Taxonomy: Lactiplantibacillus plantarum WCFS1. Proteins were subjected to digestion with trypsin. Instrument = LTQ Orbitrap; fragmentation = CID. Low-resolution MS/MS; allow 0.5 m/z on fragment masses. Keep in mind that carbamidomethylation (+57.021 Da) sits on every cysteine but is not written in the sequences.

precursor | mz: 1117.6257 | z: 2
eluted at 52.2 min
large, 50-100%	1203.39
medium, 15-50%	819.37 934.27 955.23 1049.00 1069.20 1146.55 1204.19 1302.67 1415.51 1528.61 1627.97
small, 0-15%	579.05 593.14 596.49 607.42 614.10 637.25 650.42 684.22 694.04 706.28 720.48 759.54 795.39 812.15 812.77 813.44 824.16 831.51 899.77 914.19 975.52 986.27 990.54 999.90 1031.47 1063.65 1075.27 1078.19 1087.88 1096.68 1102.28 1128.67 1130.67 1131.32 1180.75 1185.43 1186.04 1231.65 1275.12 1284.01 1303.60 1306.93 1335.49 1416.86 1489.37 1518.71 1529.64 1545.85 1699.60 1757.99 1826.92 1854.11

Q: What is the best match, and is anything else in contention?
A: LVLPLAVLLVGCSSPTHQDSK
Confidence: 0.99

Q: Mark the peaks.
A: y11-H2O++ 593.14, b6+ 607.42, y5+ 614.10, b7+ 706.28, y7-NH3+ 795.39, y7+ 812.15, b8+ 819.37, y18++ 955.23, y9+ 986.27, b10+ 1031.47, y10+ 1146.55, y11-H2O+ 1185.43, y11+ 1203.39, y12+ 1302.67, y12+ iso1 1303.60, y13+ 1415.51, y14+ 1528.61, y14+ iso1 1529.64, y15+ 1627.97, b17+ 1757.99

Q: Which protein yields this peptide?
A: Lipoprotein (lp_1812, F9UPF5), residues 7 to 27.

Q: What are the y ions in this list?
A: y5, y7, y9, y10, y11, y12, y13, y14, y15 and y18.